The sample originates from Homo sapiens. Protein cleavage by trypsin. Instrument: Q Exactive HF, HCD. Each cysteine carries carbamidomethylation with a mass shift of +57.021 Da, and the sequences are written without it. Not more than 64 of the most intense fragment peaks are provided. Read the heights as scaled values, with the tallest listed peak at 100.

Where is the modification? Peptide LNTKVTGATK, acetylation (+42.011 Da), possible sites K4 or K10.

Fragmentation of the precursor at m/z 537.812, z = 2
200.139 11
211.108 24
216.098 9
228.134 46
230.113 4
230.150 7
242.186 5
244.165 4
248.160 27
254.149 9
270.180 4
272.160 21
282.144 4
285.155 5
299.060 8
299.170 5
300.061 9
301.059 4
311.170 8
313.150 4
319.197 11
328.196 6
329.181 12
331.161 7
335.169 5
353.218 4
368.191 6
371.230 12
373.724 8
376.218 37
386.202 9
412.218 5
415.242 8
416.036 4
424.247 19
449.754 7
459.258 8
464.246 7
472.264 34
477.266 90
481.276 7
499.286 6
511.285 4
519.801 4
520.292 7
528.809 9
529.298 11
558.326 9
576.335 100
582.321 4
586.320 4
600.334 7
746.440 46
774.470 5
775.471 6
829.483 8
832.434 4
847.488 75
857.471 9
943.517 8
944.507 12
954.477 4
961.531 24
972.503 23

The modification must be on K4, not on K10, to fit y4 at 376.218, y5 at 477.266 and y6 at 576.335. The site is K4, and the peptide is written LNTK(ac)VTGATK.

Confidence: 0.99
Ion assignments: 200.139: a2; 211.108: b2-NH3; 216.098: internal NT; 228.134: b2; 230.113: internal TGA; 230.150: y2-H2O; 242.186: internal K(ac)V-CO; 244.165: internal TK(ac)-CO; 248.160: y2; 254.149: internal TK(ac)-H2O; 270.180: internal K(ac)V; 272.160: internal TK(ac); 311.170: b3-H2O; 319.197: y3; 329.181: b3; 331.161: internal TGAT; 353.218: internal TK(ac)V-H2O; 368.191: internal NTK(ac)-H2O; 371.230: internal TK(ac)V; 373.724: y7++; 376.218: y4; 386.202: internal NTK(ac); 415.242: y8-H2O++; 424.247: y8++; 459.258: y5-H2O; 472.264: y9-H2O++; 477.266: y5; 499.286: b4; 528.809: p-H2O++; 529.298: p-NH3++; 558.326: y6-H2O; 576.335: y6; 746.440: y7; 829.483: y8-H2O; 847.488: y8; 943.517: y9-H2O; 944.507: y9-NH3; 961.531: y9